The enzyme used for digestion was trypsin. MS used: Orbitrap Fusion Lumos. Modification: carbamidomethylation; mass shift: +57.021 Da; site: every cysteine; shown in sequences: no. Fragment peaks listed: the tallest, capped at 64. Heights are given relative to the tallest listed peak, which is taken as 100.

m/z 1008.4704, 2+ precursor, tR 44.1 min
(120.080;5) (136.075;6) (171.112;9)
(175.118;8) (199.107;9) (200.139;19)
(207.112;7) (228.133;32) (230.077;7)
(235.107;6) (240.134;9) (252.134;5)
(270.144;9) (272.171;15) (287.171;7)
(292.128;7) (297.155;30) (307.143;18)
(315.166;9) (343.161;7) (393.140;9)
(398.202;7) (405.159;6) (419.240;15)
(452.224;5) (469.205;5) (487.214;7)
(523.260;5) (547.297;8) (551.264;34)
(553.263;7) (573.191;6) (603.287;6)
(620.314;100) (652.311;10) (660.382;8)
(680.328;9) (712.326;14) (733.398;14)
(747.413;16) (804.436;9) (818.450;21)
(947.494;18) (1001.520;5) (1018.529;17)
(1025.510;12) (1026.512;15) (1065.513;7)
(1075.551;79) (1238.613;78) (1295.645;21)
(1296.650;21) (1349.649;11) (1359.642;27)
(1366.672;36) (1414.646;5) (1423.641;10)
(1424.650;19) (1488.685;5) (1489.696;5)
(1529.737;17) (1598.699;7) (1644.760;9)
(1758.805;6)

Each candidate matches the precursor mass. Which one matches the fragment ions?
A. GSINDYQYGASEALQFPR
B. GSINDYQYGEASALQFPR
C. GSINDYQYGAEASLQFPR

C, GSINDYQYGAEASLQFPR. The b and y ions that match come to 14 for A, 14 for B and 16 for C.

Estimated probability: 99%
Annotation: F immonium at 120.080, Y immonium at 136.075, y1 at 175.118, int(ND) at 230.077, b3-H2O at 240.134, y2 at 272.171, int(YQ) at 292.128, int(IND) at 343.161, int(NDY) at 393.140, y3 at 419.240, b5-H2O at 469.205, b5 at 487.214, y4 at 547.297, y5 at 660.382, y6 at 747.413, y7 at 818.450, y8 at 947.494, y9 at 1018.529, y10 at 1075.551, y11 at 1238.613, y12-NH3 at 1349.649, y12 at 1366.672, y13 at 1529.737, y14 at 1644.760, y15 at 1758.805
Probable co-eluting peptide: NLSFEPNM(+15.99)NM(+15.99)ALPANYR (2+), giving b2 at 228.133, b3 at 315.166, y3 at 452.224, y4 at 523.260, y5 at 620.314, y6 at 733.398, y7 at 804.436, y9 at 1065.513, y12 at 1423.641